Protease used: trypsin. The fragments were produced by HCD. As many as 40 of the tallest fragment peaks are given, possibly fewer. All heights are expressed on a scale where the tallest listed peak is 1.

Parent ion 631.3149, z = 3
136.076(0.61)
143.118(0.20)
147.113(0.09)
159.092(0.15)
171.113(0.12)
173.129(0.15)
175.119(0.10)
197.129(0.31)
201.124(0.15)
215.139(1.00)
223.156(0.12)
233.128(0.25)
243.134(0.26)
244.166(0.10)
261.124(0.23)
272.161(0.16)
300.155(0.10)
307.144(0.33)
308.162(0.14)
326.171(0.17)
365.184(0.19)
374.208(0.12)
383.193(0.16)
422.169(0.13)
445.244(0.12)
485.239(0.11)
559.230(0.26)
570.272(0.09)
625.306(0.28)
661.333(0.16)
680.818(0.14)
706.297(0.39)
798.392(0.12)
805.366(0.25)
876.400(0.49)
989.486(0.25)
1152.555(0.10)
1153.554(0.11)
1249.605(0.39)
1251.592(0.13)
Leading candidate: EITGIEPYLAVFHDC(cam)K
Est. probability: 99%
Modified residues: carbamidomethylation on C15
Monoisotopic mass: 1890.9186 Da
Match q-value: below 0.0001
Order not fixed by the main ion series: E1-I2, T3-E6
Assigned peaks: imm(Y) = 136.076 | internal-GI-CO = 143.118 | y1 = 147.113 | internal-GI = 171.113 | a2 = 215.139 | internal-PY-CO = 233.128 | b2 = 243.134 | internal-PY = 261.124 | internal-ITG = 272.161 | internal-GIE = 300.155 | y2 = 307.144 | b3-H2O = 326.171 | internal-PYL = 374.208 | b4-H2O = 383.193 | y3 = 422.169 | internal-PYLA = 445.244 | y4 = 559.230 | y10^2+ = 625.306 | y11-H2O^2+ = 680.818 | y5 = 706.297 | y6 = 805.366 | y7 = 876.400 | y8 = 989.486 | y9 = 1152.555 | y9 isotope = 1153.554 | y10 = 1249.605